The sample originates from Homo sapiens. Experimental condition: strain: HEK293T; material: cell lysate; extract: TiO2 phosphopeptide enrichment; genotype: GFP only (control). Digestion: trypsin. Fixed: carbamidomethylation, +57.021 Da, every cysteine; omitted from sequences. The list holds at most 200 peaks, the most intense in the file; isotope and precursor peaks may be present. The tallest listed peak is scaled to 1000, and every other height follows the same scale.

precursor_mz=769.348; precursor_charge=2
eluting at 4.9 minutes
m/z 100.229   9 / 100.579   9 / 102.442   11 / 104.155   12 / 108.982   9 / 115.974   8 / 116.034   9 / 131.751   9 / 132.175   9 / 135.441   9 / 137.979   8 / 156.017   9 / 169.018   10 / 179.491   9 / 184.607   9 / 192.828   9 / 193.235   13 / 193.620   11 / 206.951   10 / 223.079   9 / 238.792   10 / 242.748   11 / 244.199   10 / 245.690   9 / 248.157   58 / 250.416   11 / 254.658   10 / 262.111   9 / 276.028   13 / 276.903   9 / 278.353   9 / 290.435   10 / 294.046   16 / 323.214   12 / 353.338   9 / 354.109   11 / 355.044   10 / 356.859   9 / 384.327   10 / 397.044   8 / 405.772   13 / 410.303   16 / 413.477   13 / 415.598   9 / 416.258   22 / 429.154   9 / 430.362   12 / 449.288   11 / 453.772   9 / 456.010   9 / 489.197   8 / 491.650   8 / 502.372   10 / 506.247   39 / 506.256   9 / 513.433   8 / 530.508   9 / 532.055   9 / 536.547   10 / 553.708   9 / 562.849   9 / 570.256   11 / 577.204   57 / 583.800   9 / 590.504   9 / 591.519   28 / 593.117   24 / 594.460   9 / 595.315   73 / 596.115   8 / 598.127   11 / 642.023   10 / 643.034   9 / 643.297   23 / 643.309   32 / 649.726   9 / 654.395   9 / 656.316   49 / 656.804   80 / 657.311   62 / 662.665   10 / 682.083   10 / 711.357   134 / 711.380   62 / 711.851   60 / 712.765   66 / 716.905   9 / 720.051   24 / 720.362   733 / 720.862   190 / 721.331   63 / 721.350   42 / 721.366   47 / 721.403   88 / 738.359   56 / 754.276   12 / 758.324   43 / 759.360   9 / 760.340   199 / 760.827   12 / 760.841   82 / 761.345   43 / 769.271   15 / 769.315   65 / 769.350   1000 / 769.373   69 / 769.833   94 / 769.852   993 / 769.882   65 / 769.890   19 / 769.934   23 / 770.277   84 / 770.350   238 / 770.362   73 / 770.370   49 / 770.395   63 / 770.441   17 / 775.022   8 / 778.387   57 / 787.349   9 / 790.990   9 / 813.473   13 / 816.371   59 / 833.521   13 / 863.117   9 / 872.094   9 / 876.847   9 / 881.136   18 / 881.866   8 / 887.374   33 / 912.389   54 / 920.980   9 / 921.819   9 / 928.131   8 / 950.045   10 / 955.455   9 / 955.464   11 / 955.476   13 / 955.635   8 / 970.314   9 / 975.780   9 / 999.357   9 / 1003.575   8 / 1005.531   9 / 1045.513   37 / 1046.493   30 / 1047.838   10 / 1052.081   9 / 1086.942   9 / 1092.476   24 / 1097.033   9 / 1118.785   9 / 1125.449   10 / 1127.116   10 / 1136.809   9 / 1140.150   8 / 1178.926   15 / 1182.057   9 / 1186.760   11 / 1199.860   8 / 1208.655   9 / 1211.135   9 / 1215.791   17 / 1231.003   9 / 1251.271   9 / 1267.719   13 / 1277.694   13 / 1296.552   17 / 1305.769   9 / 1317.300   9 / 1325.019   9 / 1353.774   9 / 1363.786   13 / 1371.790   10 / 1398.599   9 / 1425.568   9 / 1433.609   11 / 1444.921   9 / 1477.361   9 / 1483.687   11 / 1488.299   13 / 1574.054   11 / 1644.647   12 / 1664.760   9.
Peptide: KNS(+79.97)LKEDHEETK
Conf.: 99%
Runners-up: none close
PTMs: phosphorylation on S3; Elemental formula: C60H101N18O27P; Cleavages seen: 5 of 11; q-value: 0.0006; Protein match: Sodium-dependent phosphate transporter 1 (SLC20A1, Q8WUM9); Protein's organism: Homo sapiens; Stretches of unproven order: K1-K5, T11-K12
Fragment matches: 769.350 = p++, 769.852 = p++ isotope, 720.362 = p-H3PO4++, 760.340 = p-H2O++, 720.862 = p-H3PO4++ isotope, 760.841 = p-H2O++ isotope, 248.157 = y2, 656.316 = y11-H3PO4++, 721.366 = p-H3PO4++ 2nd isotope, 758.324 = y6, 761.345 = p-H2O++ 2nd isotope, 506.247 = y4, 887.374 = y7, 643.309 = y5, 760.827 = p-NH3++